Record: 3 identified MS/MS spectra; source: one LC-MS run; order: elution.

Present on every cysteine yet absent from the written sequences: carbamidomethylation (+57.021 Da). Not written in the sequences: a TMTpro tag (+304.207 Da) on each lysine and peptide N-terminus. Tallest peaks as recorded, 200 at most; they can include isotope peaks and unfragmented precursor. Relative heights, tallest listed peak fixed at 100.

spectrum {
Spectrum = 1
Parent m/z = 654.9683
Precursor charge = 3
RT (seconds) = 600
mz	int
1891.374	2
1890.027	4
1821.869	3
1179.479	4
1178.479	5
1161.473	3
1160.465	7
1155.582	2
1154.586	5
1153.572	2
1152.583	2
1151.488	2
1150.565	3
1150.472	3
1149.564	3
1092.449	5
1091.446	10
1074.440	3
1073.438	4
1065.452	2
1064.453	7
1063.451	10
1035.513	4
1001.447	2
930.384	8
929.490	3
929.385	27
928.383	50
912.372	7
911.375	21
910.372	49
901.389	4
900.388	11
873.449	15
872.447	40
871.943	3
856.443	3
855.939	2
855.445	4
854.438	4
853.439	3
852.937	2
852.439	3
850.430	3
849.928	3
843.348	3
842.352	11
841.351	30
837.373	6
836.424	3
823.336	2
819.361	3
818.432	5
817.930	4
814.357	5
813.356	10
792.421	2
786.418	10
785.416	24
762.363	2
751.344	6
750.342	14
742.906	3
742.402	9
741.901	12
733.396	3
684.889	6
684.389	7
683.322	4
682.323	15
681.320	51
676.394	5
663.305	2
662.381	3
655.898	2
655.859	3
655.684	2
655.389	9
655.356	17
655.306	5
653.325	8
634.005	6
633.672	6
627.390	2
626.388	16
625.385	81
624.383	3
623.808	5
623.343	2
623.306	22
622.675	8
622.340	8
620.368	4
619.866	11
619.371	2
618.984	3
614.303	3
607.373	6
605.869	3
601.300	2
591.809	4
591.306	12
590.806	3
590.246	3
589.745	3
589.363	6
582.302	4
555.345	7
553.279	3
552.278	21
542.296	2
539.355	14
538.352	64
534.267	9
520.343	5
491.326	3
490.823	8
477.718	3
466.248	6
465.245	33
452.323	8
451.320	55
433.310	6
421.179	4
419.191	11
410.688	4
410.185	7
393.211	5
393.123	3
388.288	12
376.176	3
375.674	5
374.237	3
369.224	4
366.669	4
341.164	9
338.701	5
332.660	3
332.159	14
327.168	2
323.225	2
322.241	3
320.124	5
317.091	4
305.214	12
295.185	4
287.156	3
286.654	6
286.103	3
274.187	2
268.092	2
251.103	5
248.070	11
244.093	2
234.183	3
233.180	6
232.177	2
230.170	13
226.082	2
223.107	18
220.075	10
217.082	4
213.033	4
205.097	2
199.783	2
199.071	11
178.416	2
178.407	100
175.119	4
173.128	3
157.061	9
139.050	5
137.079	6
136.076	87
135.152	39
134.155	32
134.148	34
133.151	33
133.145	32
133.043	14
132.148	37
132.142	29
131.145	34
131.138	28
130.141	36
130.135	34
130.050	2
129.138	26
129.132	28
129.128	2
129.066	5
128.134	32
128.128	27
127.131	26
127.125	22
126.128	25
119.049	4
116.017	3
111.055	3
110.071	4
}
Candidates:
  CSECSYSCSSK (prob. 0.99)
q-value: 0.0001
Peak labels:
- 126.128: reporter ion
- 127.125: reporter ion
- 127.131: reporter ion
- 128.128: reporter ion
- 128.134: reporter ion
- 129.128: reporter ion
- 129.132: reporter ion
- 129.138: reporter ion
- 130.135: reporter ion
- 130.141: reporter ion
- 131.138: reporter ion
- 131.145: reporter ion
- 132.142: reporter ion
- 132.148: reporter ion
- 133.043: imm. C(cam)
- 133.145: reporter ion
- 133.151: reporter ion
- 134.148: reporter ion
- 134.155: reporter ion
- 135.152: reporter ion
- 136.076: imm. Y
- 137.079: imm. Y+i
- 199.071: int. SE-H2O
- 217.082: int. SE
- 220.075: int. CS-CO
- 223.107: int. SY-CO
- 248.070: int. CS
- 251.103: int. SY
- 305.214: whole tag
- 393.211: y4(2+)
- 433.310: y1-H2O
- 451.320: y1
- 452.323: y1+i
- 465.245: b1
- 466.248: b1+i
- 520.343: y2-H2O
- 534.267: b2-H2O
- 538.352: y2
- 539.355: y2+i
- 552.278: b2
- 553.279: b2+i
- 607.373: y3-H2O
- 625.385: y3
- 626.388: y3+i
- 627.390: y3+2i
- 653.325: a3
- 663.305: b3-H2O
- 681.320: b3
- 682.323: b3+i
- 683.322: b3+2i
- 785.416: y4
- 786.418: y4+i
- 813.356: a4
- 814.357: a4+i
- 823.336: b4-H2O
- 841.351: b4
- 842.352: b4+i
- 854.438: y5-H2O
- 855.445: y5-H2O+i
- 856.443: y5-H2O+2i
- 872.447: y5
- 873.449: y5+i
- 900.388: a5
- 901.389: a5+i
- 910.372: b5-H2O
- 911.375: b5-H2O+i
- 912.372: b5-H2O+2i
- 928.383: b5
- 929.385: b5+i
- 930.384: b5+2i
- 1035.513: y6
- 1063.451: a6
- 1064.453: a6+i
- 1065.452: a6+2i
- 1073.438: b6-H2O
- 1074.440: b6-H2O+i
- 1091.446: b6
- 1092.449: b6+i
- 1160.465: b7-H2O
- 1161.473: b7-H2O+i
- 1178.479: b7
- 1179.479: b7+i

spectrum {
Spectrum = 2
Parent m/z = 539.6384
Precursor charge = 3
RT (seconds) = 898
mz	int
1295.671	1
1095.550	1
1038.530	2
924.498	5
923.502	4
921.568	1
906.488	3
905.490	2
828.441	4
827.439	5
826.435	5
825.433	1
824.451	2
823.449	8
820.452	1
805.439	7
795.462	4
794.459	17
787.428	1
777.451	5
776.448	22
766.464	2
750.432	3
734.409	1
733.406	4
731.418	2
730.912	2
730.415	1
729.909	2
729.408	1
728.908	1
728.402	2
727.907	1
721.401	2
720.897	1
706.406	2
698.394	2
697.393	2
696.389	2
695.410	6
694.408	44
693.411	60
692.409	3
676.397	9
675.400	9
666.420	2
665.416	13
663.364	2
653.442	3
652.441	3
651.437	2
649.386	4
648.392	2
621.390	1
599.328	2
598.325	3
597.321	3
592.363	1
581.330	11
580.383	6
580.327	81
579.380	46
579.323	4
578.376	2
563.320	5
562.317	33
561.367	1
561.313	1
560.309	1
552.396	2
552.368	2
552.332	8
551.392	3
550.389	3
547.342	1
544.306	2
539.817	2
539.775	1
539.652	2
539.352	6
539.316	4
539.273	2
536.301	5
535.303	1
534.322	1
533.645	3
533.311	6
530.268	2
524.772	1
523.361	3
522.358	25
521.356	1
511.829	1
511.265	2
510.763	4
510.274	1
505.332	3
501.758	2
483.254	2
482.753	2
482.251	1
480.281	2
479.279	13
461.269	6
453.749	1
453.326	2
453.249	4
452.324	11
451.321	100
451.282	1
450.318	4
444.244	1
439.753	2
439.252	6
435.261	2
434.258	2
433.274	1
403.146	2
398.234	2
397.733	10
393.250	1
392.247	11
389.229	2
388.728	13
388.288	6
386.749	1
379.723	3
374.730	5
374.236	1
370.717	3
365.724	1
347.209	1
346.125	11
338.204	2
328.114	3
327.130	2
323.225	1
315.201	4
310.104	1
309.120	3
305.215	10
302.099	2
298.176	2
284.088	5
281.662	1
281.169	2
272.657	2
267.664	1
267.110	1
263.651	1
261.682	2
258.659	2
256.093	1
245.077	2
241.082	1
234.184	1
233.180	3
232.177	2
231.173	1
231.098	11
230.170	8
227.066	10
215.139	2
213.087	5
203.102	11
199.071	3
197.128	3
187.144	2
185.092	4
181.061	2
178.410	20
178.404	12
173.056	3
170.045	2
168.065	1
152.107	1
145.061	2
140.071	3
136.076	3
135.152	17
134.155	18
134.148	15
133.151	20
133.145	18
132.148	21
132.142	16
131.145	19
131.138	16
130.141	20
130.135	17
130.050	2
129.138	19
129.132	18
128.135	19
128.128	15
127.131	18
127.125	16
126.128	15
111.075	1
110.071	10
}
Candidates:
  SSTLTEDGAK (prob. 0.99)
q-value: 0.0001
Peak labels:
- 126.128: reporter ion
- 127.125: reporter ion
- 127.131: reporter ion
- 128.128: reporter ion
- 128.135: reporter ion
- 129.132: reporter ion
- 129.138: reporter ion
- 130.135: reporter ion
- 130.141: reporter ion
- 131.138: reporter ion
- 131.145: reporter ion
- 132.142: reporter ion
- 132.148: reporter ion
- 133.145: reporter ion
- 133.151: reporter ion
- 134.148: reporter ion
- 134.155: reporter ion
- 135.152: reporter ion
- 145.061: int. DG-CO
- 173.056: int. DG
- 187.144: int. TL-CO
- 197.128: int. TL-H2O
- 203.102: int. TE-CO
- 213.087: int. TE-H2O
- 215.139: int. TL
- 227.066: int. ED-H2O
- 231.098: int. TE
- 245.077: int. ED
- 261.682: y2(2+)
- 284.088: int. EDG-H2O
- 302.099: int. EDG
- 305.215: whole tag
- 328.114: int. TED-H2O
- 346.125: int. TED
- 392.247: b1
- 393.250: b1+i
- 403.146: int. TEDG
- 451.282: a2
- 451.321: y1
- 452.324: y1+i
- 453.326: y1+2i
- 461.269: b2-H2O
- 479.279: b2
- 480.281: b2+i
- 505.332: y2-NH3
- 522.358: y2
- 523.361: y2+i
- 552.332: a3
- 561.367: y3-H2O
- 562.317: b3-H2O
- 563.320: b3-H2O+i
- 579.380: y3
- 580.327: b3
- 580.383: y3+i
- 581.330: b3+i
- 665.416: a4
- 666.420: a4+i
- 675.400: b4-H2O
- 676.397: y4-H2O
- 693.411: b4
- 694.408: b4+i
- 695.410: b4+2i
- 766.464: a5
- 776.448: b5-H2O
- 777.451: b5-H2O+i
- 794.459: b5
- 795.462: b5+i
- 805.439: y5-H2O
- 823.449: y5
- 824.451: y5+i
- 905.490: b6-H2O
- 906.488: y6-H2O
- 923.502: b6
- 924.498: y6
- 1038.530: b7
- 1095.550: b8

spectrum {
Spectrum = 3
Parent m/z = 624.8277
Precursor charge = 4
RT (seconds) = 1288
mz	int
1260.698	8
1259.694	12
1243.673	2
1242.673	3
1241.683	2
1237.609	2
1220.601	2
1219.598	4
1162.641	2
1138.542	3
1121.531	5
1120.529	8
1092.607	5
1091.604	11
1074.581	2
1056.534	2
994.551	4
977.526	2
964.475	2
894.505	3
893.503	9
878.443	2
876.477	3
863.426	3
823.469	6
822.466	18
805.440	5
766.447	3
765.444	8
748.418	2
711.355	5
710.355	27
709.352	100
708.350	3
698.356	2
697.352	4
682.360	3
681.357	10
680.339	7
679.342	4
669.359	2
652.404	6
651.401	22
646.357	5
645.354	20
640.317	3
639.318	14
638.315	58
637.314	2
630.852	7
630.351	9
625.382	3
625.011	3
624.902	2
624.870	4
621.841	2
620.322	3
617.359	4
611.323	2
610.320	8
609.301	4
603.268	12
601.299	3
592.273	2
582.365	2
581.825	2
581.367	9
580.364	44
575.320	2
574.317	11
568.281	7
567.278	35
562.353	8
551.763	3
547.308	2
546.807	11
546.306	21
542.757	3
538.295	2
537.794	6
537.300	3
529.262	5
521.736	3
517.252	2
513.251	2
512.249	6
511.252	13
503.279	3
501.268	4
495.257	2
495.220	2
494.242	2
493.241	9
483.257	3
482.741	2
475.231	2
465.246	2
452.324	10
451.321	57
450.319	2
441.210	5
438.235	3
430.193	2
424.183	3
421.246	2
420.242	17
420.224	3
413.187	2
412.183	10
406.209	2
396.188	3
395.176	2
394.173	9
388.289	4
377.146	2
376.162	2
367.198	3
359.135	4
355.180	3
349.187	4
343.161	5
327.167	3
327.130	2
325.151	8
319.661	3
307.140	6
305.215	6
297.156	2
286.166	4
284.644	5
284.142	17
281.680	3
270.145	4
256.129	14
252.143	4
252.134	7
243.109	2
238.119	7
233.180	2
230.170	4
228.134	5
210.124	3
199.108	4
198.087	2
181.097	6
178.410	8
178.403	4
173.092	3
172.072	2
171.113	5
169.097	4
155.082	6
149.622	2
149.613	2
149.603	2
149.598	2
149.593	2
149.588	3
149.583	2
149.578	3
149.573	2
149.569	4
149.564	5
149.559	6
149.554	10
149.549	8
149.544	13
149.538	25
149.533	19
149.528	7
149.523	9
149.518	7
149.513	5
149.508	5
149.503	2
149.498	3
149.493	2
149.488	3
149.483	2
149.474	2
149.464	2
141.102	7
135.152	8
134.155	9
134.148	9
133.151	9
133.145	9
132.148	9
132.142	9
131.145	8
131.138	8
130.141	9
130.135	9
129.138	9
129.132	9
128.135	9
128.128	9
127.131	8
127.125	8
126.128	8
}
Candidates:
  DM(+15.99)AAPGTSSVPAPTAGNAEK (prob. 0.99)
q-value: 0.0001
Peak labels:
- 126.128: reporter ion
- 127.125: reporter ion
- 127.131: reporter ion
- 128.128: reporter ion
- 128.135: reporter ion
- 129.132: reporter ion
- 129.138: reporter ion
- 130.135: reporter ion
- 130.141: reporter ion
- 131.138: reporter ion
- 131.145: reporter ion
- 132.142: reporter ion
- 132.148: reporter ion
- 133.145: reporter ion
- 133.151: reporter ion
- 134.148: reporter ion
- 134.155: reporter ion
- 135.152: reporter ion
- 141.102: int. AP-CO
- 155.082: int. PG
- 169.097: int. AP
- 171.113: int. PT-CO
- 172.072: int. GN
- 173.092: int. TA
- 181.097: int. PT-H2O
- 199.108: int. PT
- 238.119: int. PGT-H2O
- 243.109: int. AGN
- 252.134: int. APT-H2O
- 256.129: int. PGT
- 270.145: int. APT
- 281.680: y2-H2O(2+)
- 297.156: int. AAPG
- 305.215: whole tag
- 327.167: int. APGT
- 343.161: int. PGTS
- 367.198: int. PAPT
- 420.242: b1
- 421.246: b1+i
- 430.193: int. PGTSS
- 438.235: int. PAPTA
- 441.210: int. PTAGN
- 451.321: y1
- 452.324: y1+i
- 495.257: int. PAPTAG
- 503.279: b2-CH4SO
- 512.249: int. PTAGNA
- 513.251: int. PTAGNA+i
- 529.262: int. PGTSSV
- 537.300: y8-H2O(2+)
- 537.794: y8-NH3(2+)
- 538.295: y8-NH3(2+)+i
- 546.306: y8(2+)
- 546.807: y8(2+)+i
- 547.308: y8(2+)+2i
- 562.353: y2-H2O
- 567.278: b2
- 568.281: b2+i
- 574.317: b3-CH4SO
- 575.320: b3-CH4SO+i
- 580.364: y2
- 581.367: y2+i
- 581.825: y9(2+)
- 582.365: y2+2i
- 610.320: a3
- 611.323: a3+i
- 620.322: parent-H2O(4+)
- 621.841: y10-NH3(2+)
- 630.351: y10(2+)
- 630.852: y10(2+)+i
- 638.315: b3
- 639.318: b3+i
- 640.317: b3+2i
- 645.354: b4-CH4SO
- 646.357: b4-CH4SO+i
- 651.401: y3
- 652.404: y3+i
- 681.357: a4
- 682.360: a4+i
- 709.352: b4
- 710.355: b4+i
- 711.355: b4+2i
- 748.418: y4-NH3
- 765.444: y4
- 766.447: y4+i
- 805.440: y5-NH3
- 822.466: y5
- 823.469: y5+i
- 863.426: b6
- 876.477: y6-NH3
- 893.503: y6
- 894.505: y6+i
- 964.475: b7
- 977.526: y7-NH3
- 994.551: y7
- 1074.581: y8-NH3
- 1091.604: y8
- 1092.607: y8+i
- 1120.529: b9-H2O
- 1121.531: b9-H2O+i
- 1138.542: b9
- 1162.641: y9
- 1219.598: b10-H2O
- 1220.601: b10-H2O+i
- 1237.609: b10
- 1241.683: y10-H2O
- 1242.673: y10-NH3
- 1243.673: y10-NH3+i
- 1259.694: y10
- 1260.698: y10+i

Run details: Material from Homo sapiens was analysed. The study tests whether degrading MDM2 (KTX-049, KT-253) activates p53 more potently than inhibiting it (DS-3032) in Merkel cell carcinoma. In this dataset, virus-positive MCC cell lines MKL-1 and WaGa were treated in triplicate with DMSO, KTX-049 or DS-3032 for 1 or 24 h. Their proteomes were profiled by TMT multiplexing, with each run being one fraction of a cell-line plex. Proteolytic enzyme: trypsin. Precursors were fragmented using HCD; instrument: Orbitrap Fusion Lumos.